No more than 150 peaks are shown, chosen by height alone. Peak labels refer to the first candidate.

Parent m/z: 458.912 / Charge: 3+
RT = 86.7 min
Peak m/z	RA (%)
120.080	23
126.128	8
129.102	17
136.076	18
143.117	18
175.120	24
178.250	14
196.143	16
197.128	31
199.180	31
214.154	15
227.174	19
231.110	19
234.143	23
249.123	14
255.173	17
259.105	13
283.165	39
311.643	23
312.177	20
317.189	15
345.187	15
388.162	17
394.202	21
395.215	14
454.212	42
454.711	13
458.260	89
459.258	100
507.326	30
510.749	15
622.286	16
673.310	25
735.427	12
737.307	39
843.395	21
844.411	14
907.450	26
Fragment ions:
m/z 136.076: Y immonium
m/z 175.120: y1
m/z 214.154: a2
m/z 311.643: y4++
m/z 312.177: y2
m/z 395.215: y3-CH4SO
m/z 454.212: y7++
m/z 454.711: y7++ M+1
m/z 507.326: b5-H2O
m/z 510.749: y8++
m/z 622.286: y4
m/z 673.310: y5-CH4SO
m/z 735.427: b7-H2O
m/z 737.307: y5
Putative peptide: QLLLGLDYM[Oxidation]HR
Match probability: 0.99
Other contenders: none close
Modified residues: oxidation on M9; Share of listed intensity explained: 33%; Bond coverage: 6 of 10; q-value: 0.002

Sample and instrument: Conditions of this sample: organism: Saccharomyces cerevisiae. Proteolysis: trypsin. Ions fragmented via HCD.